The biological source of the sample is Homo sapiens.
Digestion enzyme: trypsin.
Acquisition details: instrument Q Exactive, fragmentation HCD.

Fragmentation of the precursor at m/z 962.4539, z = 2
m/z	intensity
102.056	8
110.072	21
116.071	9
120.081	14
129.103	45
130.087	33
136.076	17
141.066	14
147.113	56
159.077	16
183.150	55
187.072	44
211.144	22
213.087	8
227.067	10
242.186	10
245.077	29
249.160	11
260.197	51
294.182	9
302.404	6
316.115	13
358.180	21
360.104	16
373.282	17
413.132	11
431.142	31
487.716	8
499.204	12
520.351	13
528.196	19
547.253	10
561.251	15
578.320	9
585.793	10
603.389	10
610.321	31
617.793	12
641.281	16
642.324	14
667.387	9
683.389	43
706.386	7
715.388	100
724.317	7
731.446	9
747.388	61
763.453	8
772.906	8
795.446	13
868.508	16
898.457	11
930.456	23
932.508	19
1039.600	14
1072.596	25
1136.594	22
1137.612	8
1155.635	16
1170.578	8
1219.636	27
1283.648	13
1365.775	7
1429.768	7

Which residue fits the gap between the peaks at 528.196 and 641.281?
The interval measures 113.085 and matches leucine or isoleucine (L/I), residue mass 113.084.

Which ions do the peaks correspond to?
y12-CH4SO++ = 715.388, y12++ = 747.388, y1 = 147.113, internal PI-CO = 183.150, y2 = 260.197, y1-H2O = 129.103, b2 = 187.072, y1-NH3 = 130.087, y10-CH4SO++ = 610.321, b4 = 431.142, internal DE = 245.077, y10-CH4SO = 1219.636, y9-CH4SO = 1072.596, p-CH4SO++ = 930.456, internal PI = 211.144, y9 = 1136.594, imm(H) = 110.072, internal PIM[Oxidation] = 358.180, y7 = 932.508, b5 = 528.196, y3 = 373.282, y7-CH4SO = 868.508, b6 = 641.281, internal DED = 360.104, a2 = 159.077, y10++ = 642.324, imm(F) = 120.081, b3 = 316.115, y6 = 795.446, y4 = 520.351, b4-H2O = 413.132, y5-CH4SO = 603.389, y2-H2O = 242.186, internal DE-H2O = 227.067, y6-CH4SO = 731.446, y5 = 667.387, internal DP = 213.087, imm(E) = 102.056, y12-CH4SO = 1429.768, b7-CH4SO = 724.317

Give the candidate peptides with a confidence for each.
ADEDPIM[Oxidation]GFHQM[Oxidation]FLLK [0.99]

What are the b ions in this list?
b2, b3, b4, b5 and b6.

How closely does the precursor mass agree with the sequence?
Since the calculated m/z is 962.4526, the error works out to +1.3 ppm.